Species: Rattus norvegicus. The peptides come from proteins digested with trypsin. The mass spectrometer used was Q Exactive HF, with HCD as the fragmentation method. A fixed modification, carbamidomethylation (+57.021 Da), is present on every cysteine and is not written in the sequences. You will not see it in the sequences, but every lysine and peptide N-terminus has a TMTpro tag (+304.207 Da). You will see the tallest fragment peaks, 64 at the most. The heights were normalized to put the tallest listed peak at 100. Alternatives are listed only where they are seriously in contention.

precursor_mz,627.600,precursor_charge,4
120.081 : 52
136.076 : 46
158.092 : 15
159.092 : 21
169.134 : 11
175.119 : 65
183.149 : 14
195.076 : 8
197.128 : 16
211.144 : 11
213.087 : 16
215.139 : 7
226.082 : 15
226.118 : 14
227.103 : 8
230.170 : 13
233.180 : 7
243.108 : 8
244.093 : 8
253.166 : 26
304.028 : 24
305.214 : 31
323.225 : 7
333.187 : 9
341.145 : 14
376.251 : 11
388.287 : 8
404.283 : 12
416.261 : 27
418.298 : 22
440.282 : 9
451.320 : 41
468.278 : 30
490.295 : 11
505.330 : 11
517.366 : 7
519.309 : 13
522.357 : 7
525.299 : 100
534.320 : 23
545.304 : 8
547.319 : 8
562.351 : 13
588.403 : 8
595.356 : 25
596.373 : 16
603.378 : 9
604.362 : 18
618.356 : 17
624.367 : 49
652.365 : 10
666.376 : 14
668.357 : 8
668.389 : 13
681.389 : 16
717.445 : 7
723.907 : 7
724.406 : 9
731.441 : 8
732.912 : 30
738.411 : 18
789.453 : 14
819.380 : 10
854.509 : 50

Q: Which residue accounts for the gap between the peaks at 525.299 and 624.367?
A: With a residue mass of 99.068, valine (V) matches the gap of 99.068.

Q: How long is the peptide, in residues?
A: It has 19 residues.

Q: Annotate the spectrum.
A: imm. Y = 136.08, y1-NH3 = 158.09, y1 = 175.12, whole tag = 305.21, y4 = 416.26, a1 = 440.28, b1 = 468.28, b2 = 525.30, y5 = 545.30, y10(2+) = 562.35, a3 = 596.37, b3 = 624.37, b4 = 738.41, y8 = 854.51

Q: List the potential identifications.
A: YGVNQLEEM[Oxidation]LRPLVEAGLR, 0.90

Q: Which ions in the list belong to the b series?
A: b1, b2, b3 and b4.

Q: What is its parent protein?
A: Delta-aminolevulinic acid dehydratase (Alad, P06214), residues 56 to 74.

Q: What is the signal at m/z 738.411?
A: m/z 738.411 is due to b4, that is, the first 4 residues (YGVN), charge 1+.

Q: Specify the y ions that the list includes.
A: y1, y4, y5, y8 and y10.